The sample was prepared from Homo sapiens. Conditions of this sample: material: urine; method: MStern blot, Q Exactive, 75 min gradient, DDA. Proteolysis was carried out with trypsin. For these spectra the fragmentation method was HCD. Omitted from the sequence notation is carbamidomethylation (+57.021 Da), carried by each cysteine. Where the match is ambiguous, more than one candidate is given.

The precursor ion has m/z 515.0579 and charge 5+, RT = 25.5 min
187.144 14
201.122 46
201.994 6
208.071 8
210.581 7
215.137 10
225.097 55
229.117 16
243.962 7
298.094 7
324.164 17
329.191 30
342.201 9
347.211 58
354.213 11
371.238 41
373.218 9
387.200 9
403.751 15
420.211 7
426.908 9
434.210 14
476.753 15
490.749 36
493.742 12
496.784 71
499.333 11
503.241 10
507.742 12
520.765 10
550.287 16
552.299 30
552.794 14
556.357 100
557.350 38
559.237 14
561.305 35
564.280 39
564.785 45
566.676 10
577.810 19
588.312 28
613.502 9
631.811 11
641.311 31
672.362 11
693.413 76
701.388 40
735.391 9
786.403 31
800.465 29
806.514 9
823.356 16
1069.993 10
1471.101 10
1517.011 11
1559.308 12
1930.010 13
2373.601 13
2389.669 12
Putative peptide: SHVKDHYIFYCEGELHGKPVR (confident)
PTMs: only the fixed ones | Mass error: +1.7 ppm | Intensity explained: 53% | Protein: Lipocalin-1 (LCN1, P31025) | Position in protein: 109-129 | Species: Homo sapiens | Order not shown by the fragments: S1-H2, K4-Y7, G13-E14, P19-R21
Peak assignments: 371.24 (y_3) | 499.33 (y_4) | 556.36 (y_5) | 693.41 (y_6) | 347.21 (y_6^2) | 403.75 (y_7^2) | 496.78 (y_9^2) | 561.31 (y_10^2) | 641.31 (y_11^2) | 225.10 (b_2) | 324.16 (b_3) | 434.21 (b_7^2) | 490.75 (b_8^2) | 564.28 (b_9^2) | 354.21 (y_3-NH3) | 552.30 (y_10-H2O^2) | 552.79 (y_10-NH3^2) | 564.79 (b_9^2 isotope)